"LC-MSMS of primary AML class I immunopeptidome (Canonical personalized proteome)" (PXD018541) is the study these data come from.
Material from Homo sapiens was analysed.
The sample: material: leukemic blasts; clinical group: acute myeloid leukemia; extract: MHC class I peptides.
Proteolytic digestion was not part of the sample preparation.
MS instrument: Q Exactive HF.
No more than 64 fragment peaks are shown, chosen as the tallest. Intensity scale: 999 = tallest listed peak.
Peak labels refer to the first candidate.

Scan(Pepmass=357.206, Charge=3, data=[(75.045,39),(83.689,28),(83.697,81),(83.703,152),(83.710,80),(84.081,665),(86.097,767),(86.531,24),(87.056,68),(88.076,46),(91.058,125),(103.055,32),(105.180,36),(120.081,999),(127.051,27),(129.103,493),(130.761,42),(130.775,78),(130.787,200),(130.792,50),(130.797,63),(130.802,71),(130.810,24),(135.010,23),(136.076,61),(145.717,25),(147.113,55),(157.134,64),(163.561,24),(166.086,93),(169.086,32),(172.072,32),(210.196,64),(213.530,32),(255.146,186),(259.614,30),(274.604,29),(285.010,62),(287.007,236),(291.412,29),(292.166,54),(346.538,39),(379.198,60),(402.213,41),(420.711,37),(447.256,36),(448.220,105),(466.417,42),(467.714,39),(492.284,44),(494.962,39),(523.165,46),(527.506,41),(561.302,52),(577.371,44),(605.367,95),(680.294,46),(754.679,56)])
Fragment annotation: imm K-NH3 at 84.08, imm L/I at 86.10, imm N at 87.06, imm F at 120.08, imm Y at 136.08, y1 at 166.09, b2 at 292.17, b3 at 379.20, y4-NH3 at 448.22, b4 at 492.28, y5-NH3 at 561.30, a5 at 577.37, b5 at 605.37
Hits:
  KYSLIKGNF	firm
Calculated monoisotopic mass: 1068.5968 Da
Matched intensity: 50%
Bond coverage: 5 of 8
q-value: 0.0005
Organism: Homo sapiens
Observed mass: 1068.596 Da
Stretches of unproven order: K1-Y2, K6-N8